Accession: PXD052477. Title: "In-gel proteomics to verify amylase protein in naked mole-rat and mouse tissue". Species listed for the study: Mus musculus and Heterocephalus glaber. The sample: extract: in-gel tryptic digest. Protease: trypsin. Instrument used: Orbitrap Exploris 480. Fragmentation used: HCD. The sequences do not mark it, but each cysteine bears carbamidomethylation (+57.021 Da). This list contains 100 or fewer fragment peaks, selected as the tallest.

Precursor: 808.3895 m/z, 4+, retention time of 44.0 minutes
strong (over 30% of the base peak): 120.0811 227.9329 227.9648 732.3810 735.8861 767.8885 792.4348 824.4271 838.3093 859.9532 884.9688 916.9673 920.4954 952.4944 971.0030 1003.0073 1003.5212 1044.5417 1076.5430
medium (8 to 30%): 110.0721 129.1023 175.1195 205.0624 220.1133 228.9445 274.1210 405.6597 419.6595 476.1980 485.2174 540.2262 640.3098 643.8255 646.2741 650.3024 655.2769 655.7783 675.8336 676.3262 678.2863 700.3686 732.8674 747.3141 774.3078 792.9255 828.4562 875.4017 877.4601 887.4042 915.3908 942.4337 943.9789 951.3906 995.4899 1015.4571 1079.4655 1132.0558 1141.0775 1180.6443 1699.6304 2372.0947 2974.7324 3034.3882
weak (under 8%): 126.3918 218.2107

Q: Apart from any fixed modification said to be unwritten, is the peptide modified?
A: Yes, the peptide has oxidation on M2 and oxidation on M19.

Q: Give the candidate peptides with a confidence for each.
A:
1. GM[+15.9949]TKDECLQFTANALALAM[+15.9949]ERDGSSGGVIR - confident

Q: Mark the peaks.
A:
imm F 120.0811
y1 175.1195
b2 205.0624
int(CL) 274.1210
b7++ 419.6595
b8++ 476.1980
b9++ 540.2262
y12++ 640.3098
y13-CH4SO++ 643.8255
b11-H2O++ 655.2769
b11-NH3++ 655.7783
y13++ 675.8336
b6 678.2863
y14-CH4SO++ 700.3686
y14++ 732.3810
y15-CH4SO++ 735.8861
y15++ 767.8885
b7-CH4SO 774.3078
y16-CH4SO++ 792.4348
y16++ 824.4271
b7 838.3093
y17++ 859.9532
b16-H2O++ 875.4017
y18-CH4SO++ 884.9688
y18++ 916.9673
y19-CH4SO++ 920.4954
y19-NH3++ 943.9789
b8 951.3906
y19++ 952.4944
y20++ 1003.0073
y10 1003.5212
b9-CH4SO 1015.4571
y21-CH4SO++ 1044.5417
y21++ 1076.5430
b9 1079.4655
y22-NH3++ 1132.0558

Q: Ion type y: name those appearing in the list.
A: y1, y10, y12, y13, y14, y15, y16, y17, y18, y19, y20 and y21.

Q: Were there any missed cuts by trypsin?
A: The enzyme failed to cut after K4 and R21, giving a count of 2.